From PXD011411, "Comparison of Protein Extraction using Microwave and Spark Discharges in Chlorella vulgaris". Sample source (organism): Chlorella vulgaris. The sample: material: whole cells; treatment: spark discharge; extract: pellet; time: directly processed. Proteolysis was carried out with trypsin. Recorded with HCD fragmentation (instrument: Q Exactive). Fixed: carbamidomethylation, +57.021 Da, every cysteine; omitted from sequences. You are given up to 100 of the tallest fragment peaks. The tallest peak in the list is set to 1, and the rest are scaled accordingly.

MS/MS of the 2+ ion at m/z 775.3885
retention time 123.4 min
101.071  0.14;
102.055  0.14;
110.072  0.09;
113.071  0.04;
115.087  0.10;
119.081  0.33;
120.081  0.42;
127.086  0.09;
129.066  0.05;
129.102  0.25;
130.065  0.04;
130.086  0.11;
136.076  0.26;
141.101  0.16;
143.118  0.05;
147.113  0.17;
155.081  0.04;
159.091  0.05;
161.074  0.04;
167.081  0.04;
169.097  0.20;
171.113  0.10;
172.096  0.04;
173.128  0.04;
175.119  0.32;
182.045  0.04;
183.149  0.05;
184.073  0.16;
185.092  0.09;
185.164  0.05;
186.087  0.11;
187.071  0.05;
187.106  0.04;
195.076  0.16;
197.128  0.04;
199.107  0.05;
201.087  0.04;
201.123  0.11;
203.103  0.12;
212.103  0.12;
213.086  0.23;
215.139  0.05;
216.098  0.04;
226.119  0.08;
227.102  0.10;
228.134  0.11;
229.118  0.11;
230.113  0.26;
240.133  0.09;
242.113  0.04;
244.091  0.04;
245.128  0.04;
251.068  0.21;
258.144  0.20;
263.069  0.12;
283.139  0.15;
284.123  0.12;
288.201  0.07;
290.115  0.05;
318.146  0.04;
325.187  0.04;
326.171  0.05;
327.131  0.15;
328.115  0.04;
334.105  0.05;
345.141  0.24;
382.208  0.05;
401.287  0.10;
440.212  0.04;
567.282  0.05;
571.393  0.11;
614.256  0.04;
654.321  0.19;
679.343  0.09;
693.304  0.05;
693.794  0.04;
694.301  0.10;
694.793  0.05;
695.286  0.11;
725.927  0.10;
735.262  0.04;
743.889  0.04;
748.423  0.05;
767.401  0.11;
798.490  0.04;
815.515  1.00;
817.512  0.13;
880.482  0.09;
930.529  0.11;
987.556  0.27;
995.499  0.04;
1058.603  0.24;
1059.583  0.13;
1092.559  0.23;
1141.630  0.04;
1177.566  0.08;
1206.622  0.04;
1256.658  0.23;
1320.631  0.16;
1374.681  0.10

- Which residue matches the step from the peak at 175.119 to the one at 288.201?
  A difference of 113.082 is observed; it matches leucine or isoleucine (L/I), residue mass 113.084.

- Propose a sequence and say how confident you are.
  1. TQDM(ox)AGDPFGLLLR (0.99)

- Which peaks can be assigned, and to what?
  101.071 → immonium Q
120.081 → immonium F
175.119 → y1
212.103 → b2-H2O
213.086 → b2-NH3
230.113 → b2
244.091 → int. AGD
288.201 → y2
327.131 → b3-H2O
328.115 → b3-NH3
334.105 → int. DM(ox)A
345.141 → b3
401.287 → y3
571.393 → y5
735.262 → b7
798.490 → y7-NH3
815.515 → y7
987.556 → y9
1058.603 → y10
1141.630 → y11-CH4SO
1256.658 → y12-CH4SO

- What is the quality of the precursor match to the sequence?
  Taking 775.3876 as the calculated m/z, the error equals +1.2 ppm.

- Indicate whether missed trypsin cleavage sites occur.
  No, none.

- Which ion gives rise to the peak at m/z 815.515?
  The peak at m/z 815.515 belongs to y7, i.e. the last 7 residues (PFGLLLR), charge 1+.

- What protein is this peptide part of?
  ATP-dependent Clp protease proteolytic subunit (D9Q98_000844, A0A9D4Z1J8), residues 68 to 81.